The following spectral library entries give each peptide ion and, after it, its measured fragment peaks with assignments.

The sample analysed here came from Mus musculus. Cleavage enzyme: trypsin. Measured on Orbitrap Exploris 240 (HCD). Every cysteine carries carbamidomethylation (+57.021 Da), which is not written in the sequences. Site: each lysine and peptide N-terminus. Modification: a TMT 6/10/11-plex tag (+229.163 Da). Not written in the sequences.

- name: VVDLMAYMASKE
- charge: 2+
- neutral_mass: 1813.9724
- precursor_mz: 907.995
543.334 (100.00) b3
230.169 (68.90) cleaved tag
329.238 (44.02) b1
858.496 (42.51) b6
656.418 (39.84) b4
787.459 (39.69) b5
1028.529 (31.66) y7
1021.560 (29.74) b7
794.428 (29.43) y5
592.351 (28.79) y3
663.388 (28.73) y4
957.492 (26.21) y6
301.243 (26.17) a1
1272.653 (25.73) y9
1657.855 (25.68)
1159.570 (23.64) y8
1486.749 (21.80) y11
1656.856 (20.65)
428.307 (19.68) b2
1387.679 (16.22) y10
1152.601 (14.27) b8
505.318 (13.26) y2
1660.861 (12.65)
1223.637 (11.90) b9
843.473 (7.72)
834.468 (6.65) b11++
993.565 (6.00) a7
1585.818 (5.84)
759.464 (5.62) a5
176.159 (5.19)
1310.671 (4.95) b10
400.312 (4.61) a2
188.159 (4.55)
898.989 (4.51) prec-H2O++
820.471 (4.44)
628.424 (4.42) a4
173.149 (3.73)
1640.832 (3.49)
1327.692 (3.46)
830.501 (3.40) a6
542.330 (3.40)
431.196 (3.11) int DLMA
186.153 (2.85)
120.081 (2.80)
175.156 (2.76)
176.165 (2.73)
229.166 (2.69)
1639.840 (2.68)
471.350 (2.59)
136.076 (2.58) immonium Y
366.147 (2.39) int MAY
328.187 (2.32) int VDL
1125.607 (2.30) a8 13C
445.333 (2.16)
328.254 (2.07)
1124.604 (2.02) a8
594.259 (1.95)
313.243 (1.93)
1510.802 (1.92)
1292.658 (1.87) b10-H2O
1528.814 (1.85)
825.465 (1.85) b11-H2O++
328.234 (1.84)
1369.669 (1.84) y10-H2O
Posterior probability: 99%

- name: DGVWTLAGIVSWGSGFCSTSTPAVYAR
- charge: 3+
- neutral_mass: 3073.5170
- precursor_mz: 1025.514
1029.559 (100.00) b8
676.376 (59.81) y6
972.538 (51.76) b7
159.091 (48.02) immonium W
788.415 (42.41) b5
1052.539 (40.01) y10
1142.646 (39.36) b9
409.219 (34.89) y3
120.081 (33.50) immonium F
1241.713 (32.08) b10
1561.716 (29.15) y15 13C
1212.567 (27.05) y11
864.456 (26.59) y8
901.501 (25.42) b6
770.404 (24.00) b5-H2O
230.169 (23.93) cleaved tag
687.367 (22.68) b4
965.502 (22.62) y9
1560.716 (22.44) y15
175.119 (21.74) y1
501.289 (19.18) b3
515.282 (18.90)
1310.727 (18.20) b11-H2O
376.276 (16.61)
451.254 (15.81)
1416.666 (15.52) y13
777.424 (15.16) y7
246.156 (14.99) y2
110.071 (14.87)
442.753 (14.05)
1114.649 (12.85) a9
1328.744 (12.62) b11
486.772 (12.54)
1503.691 (12.50) y14
548.355 (12.39)
473.328 (11.86)
143.118 (11.19)
508.287 (10.96) y4
136.076 (10.94) immonium Y
169.097 (10.46) int PA
1359.633 (10.00) y12
836.455 (9.58)
227.602 (8.79)
274.119 (8.67) int SW
806.475 (8.65)
1065.571 (7.79)
394.712 (7.60)
913.093 (7.43)
442.249 (7.38)
447.317 (7.27)
826.514 (7.24)
385.705 (7.14)
235.108 (7.00) int YA
392.193 (6.85) y3-NH3
832.355 (6.85)
133.043 (6.80) immonium C(cam)
715.865 (6.67)
601.857 (6.66)
1341.684 (6.63)
268.166 (6.60) int PAV
227.593 (6.60)
428.249 (6.52)
550.345 (6.48)
3148.686 (5.98)
Posterior probability: 99%

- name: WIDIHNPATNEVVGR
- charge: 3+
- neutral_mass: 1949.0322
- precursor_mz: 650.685
230.170 (100.00) cleaved tag
110.071 (95.20) immonium H
644.360 (84.90) b3
757.444 (76.52) b4
819.422 (63.74)
942.500 (60.34) y9
1142.645 (53.29)
957.523 (44.38)
1145.655 (44.06)
376.275 (38.87)
543.333 (35.74)
343.254 (34.38)
254.150 (33.72)
1141.645 (30.57)
155.081 (27.04)
315.259 (26.06)
706.396 (24.21)
594.381 (23.71)
777.434 (23.59)
523.344 (22.94)
414.291 (19.69)
774.409 (18.86) y7
933.464 (17.32)
886.487 (16.49)
722.368 (12.83)
1056.540 (12.67) y10
924.499 (12.40)
1070.607 (12.20)
536.306 (11.65)
120.081 (10.69)
896.512 (10.15)
410.215 (9.89)
845.447 (9.40) y8
175.119 (8.99) y1
136.076 (8.79)
515.338 (8.75)
367.234 (8.44)
416.249 (8.42) b1
447.754 (8.07) b5++
323.171 (8.01)
504.776 (7.98) b6++
252.109 (7.81)
678.400 (7.80)
339.238 (7.20)
173.149 (7.05)
226.155 (6.86)
701.409 (6.68)
176.159 (6.34)
673.362 (6.21) y6
430.277 (6.04) y4
971.542 (5.79)
1125.627 (5.67)
529.334 (5.57) b2
251.150 (5.50)
248.181 (5.33)
729.447 (5.10) a4
1046.550 (5.10)
464.250 (4.98)
895.515 (4.61)
529.384 (4.52)
481.278 (4.51)
772.438 (4.47)
665.348 (4.43)
188.159 (4.35)
Posterior probability: 99%